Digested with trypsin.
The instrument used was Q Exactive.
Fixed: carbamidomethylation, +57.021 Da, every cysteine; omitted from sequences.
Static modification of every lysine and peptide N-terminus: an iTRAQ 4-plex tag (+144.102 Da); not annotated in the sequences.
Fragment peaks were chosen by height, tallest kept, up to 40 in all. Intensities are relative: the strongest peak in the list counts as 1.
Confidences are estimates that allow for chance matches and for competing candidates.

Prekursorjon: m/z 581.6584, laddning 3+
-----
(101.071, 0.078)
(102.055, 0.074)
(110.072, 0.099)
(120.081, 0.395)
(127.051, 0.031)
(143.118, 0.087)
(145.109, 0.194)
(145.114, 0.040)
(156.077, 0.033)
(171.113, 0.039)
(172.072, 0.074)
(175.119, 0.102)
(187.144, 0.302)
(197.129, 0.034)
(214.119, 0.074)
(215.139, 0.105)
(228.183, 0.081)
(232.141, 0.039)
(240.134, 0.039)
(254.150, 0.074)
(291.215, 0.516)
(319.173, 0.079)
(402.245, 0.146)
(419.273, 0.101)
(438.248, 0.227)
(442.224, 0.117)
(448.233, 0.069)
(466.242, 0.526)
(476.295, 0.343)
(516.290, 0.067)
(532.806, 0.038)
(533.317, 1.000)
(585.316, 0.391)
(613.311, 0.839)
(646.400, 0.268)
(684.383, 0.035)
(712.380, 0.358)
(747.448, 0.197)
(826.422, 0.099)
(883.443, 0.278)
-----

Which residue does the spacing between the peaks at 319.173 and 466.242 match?
The residue matching the gap of 147.069 is phenylalanine (F), residue mass 147.068.

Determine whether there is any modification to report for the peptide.
None to report.

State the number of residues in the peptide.
Number of residues: 14.

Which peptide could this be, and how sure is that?
SSFFVNGLTLGGQK (prob. 99%)

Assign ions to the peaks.
* 101.071 = imm Q
* 120.081 = imm F
* 143.118 = int. GL-28
* 145.109 = whole tag
* 171.113 = int. GL
* 172.072 = int. NG
* 187.144 = int. LT-28
* 197.129 = int. LT-18
* 214.119 = int. VN
* 215.139 = int. LT
* 232.141 = b1
* 291.215 = y1
* 319.173 = b2
* 402.245 = y2-17
* 419.273 = y2
* 438.248 = a3
* 448.233 = b3-18
* 466.242 = b3
* 476.295 = y3
* 516.290 = y4-17
* 533.317 = y4
* 585.316 = a4
* 613.311 = b4
* 646.400 = y5
* 684.383 = a5
* 712.380 = b5
* 747.448 = y6
* 826.422 = b6
* 883.443 = b7